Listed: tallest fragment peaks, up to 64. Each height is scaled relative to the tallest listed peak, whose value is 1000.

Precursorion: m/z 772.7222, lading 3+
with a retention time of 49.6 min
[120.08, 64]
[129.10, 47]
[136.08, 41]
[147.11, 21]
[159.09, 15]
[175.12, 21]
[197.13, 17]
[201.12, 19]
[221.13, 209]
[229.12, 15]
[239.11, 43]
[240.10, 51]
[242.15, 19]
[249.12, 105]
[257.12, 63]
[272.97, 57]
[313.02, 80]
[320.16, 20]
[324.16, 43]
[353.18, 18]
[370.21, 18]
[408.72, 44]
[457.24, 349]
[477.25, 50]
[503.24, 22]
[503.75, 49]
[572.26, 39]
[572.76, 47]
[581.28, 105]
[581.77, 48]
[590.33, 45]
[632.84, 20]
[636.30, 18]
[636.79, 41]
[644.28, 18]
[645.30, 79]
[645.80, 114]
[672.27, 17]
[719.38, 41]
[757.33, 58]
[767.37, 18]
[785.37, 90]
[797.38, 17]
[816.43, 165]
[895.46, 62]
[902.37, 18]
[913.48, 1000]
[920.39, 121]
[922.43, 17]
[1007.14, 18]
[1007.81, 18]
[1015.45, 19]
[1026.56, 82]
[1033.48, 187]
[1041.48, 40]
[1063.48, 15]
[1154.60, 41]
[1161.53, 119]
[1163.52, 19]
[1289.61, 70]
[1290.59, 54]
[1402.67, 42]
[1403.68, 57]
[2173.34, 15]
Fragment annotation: 147.11 y1, 477.25 y4, 590.33 y5, 719.38 y6, 816.43 y7, 408.72 y7^2, 913.48 y8, 457.24 y8^2, 1026.56 y9, 249.12 b2, 320.16 b3, 757.33 b7, 920.39 b8, 1033.48 b9, 1161.53 b10, 581.28 b10^2, 1289.61 b11, 645.30 b11^2, 1402.67 b12, 129.10 y1-18, 895.46 y8-18, 632.84 y11-18^2, 902.37 b8-18, 572.26 b10-18^2, 572.76 b10-17^2, 636.30 b11-18^2, 636.79 b11-17^2, 221.13 a2, 242.15 int. LQ, 257.12 int. QQ, 324.16 int. PPE, 370.21 int. LQQ, 120.08 imm. F, 136.08 imm. Y, 159.09 imm. W, 645.80 b11^2 isotope, 1403.68 b12 isotope
Best hit: TFAADHNYLQQLPPEIGSWK at M+1
Match confidence: very likely
Monoisotopic mass: 2314.1382 Da
Neutral mass: 2315.145 Da (M+1 peak)

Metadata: Sample organism: Homo sapiens. Peptides were generated by digestion with trypsin. Frag. method: HCD.